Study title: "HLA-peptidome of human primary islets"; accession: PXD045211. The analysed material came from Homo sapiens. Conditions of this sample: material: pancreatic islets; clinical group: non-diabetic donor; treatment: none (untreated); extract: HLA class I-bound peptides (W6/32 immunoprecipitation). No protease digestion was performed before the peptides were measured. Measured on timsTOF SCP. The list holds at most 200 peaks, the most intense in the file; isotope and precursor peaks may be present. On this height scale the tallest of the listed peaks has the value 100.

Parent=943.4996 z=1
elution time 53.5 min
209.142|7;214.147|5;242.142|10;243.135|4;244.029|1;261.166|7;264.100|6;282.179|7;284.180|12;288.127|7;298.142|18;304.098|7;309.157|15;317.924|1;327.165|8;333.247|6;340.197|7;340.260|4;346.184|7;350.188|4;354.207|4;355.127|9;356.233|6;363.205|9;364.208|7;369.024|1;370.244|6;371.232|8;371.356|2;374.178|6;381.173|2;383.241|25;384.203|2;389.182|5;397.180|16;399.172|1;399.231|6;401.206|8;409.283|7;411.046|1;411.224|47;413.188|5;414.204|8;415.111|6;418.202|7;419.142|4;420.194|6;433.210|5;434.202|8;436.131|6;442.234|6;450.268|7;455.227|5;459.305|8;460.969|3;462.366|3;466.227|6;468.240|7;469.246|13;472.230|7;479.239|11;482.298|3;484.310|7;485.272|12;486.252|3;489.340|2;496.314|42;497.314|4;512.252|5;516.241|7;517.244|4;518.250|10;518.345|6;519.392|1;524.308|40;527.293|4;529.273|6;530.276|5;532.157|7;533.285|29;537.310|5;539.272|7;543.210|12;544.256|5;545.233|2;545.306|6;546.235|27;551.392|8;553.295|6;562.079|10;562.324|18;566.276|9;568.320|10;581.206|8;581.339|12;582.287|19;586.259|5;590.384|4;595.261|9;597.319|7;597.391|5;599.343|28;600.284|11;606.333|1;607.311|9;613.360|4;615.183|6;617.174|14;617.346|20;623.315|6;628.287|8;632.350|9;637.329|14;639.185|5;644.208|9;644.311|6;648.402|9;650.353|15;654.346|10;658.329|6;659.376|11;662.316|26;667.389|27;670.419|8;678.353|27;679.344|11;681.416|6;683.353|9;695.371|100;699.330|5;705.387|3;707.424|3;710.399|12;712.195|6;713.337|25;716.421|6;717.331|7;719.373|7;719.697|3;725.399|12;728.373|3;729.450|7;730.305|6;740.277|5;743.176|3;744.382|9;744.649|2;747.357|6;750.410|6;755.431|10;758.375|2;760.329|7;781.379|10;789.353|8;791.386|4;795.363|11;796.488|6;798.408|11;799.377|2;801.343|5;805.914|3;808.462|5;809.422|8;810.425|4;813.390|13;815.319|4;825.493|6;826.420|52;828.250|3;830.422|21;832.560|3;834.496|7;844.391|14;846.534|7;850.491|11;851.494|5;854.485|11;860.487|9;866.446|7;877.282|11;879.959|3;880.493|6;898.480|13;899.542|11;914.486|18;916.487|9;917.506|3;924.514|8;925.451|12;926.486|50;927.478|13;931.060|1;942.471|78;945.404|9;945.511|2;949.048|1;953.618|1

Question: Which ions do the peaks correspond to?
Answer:
m/z 420.194: y4
m/z 533.285: y5 +L
m/z 662.316: y6 +E
m/z 830.422: y8 +PA
m/z 282.179: b3 +LPA
m/z 411.224: b4 +E
m/z 524.308: b5 +L
m/z 581.339: b6 +G
m/z 695.371: b7 +N
m/z 826.420: b8 +M
m/z 516.241: y5-NH3
m/z 644.311: y6-H2O
m/z 813.390: y8-NH3
m/z 678.353: b7-NH3
m/z 496.314: a5
m/z 798.408: a8
m/z 925.451: precursor-H2O
m/z 926.486: precursor-NH3
m/z 298.142: internal PAE
m/z 414.204: internal ELGN
m/z 468.240: internal PAELG
m/z 582.287: internal PAELGN
m/z 497.314: a5 M+1
m/z 517.244: y5-NH3 M+1
m/z 927.478: precursor-NH3 M+1

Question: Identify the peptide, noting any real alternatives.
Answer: LPAELGNMV
Confidence in the match: very high
Other candidates: nothing close